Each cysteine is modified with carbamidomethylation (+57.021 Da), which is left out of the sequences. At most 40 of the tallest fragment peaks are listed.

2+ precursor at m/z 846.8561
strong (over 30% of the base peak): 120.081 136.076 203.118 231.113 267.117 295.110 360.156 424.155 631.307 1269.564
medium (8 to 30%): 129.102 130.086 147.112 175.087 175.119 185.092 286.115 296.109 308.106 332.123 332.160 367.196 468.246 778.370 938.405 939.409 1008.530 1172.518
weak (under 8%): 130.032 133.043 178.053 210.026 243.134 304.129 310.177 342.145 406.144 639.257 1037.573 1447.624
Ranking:
- M(ox)FEPSFCFYTGYK [99%]
Modified residues: oxidation on M1; Theoretical neutral mass: 1691.7000 Da; Backbone bonds with an ion: 10 of 12; Protein: Dynein axonemal heavy chain 8 (DNAH8, Q96JB1); Residues: 4141-4153; Species: Homo sapiens; Order taken from the database: M1-F2, S5-F6
Peak assignments: y1 at 147.112; y2 at 310.177; y3 at 367.196; y4 at 468.246; y5 at 631.307; y6 at 778.370; y7 at 938.405; y9 at 1172.518; y10 at 1269.564; b2 at 295.110; b3 at 424.155; y1-H2O at 129.102; y1-NH3 at 130.086; b2-CH4SO at 231.113; b3-CH4SO at 360.156; b3-H2O at 406.144; a2 at 267.117; int PS at 185.092; int FC at 308.106; int PSF at 332.160; int PSFCF at 639.257; imm. F at 120.081; imm. C(cam) at 133.043; imm. Y at 136.076; y7 M+1 at 939.409

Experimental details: Sample: Homo sapiens. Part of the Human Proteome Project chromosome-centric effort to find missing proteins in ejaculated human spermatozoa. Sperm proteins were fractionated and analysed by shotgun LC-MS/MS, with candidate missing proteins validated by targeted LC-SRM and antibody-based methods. Sample conditions: material: ejaculated spermatozoa. For digestion, trypsin was used. Fragmentation: HCD.